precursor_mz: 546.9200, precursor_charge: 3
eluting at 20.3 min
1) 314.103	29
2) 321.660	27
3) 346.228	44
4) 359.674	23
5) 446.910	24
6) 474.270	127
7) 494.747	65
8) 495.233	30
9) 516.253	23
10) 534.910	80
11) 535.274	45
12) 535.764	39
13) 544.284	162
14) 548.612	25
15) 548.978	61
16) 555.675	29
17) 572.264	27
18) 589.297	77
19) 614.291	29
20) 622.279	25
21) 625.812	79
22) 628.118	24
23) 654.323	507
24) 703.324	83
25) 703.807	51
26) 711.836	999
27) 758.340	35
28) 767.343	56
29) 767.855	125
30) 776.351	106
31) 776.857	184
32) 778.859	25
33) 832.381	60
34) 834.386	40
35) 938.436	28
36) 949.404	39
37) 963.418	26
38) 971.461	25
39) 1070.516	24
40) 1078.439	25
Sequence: none found
Precursor neutral mass: 1637.738 Da

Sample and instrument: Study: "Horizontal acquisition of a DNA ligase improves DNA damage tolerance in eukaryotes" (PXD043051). Organism(s): Adineta vaga. Recorded for this sample: material: whole animal soluble protein extract. Enzyme: trypsin. Analysis was carried out on timsTOF Pro.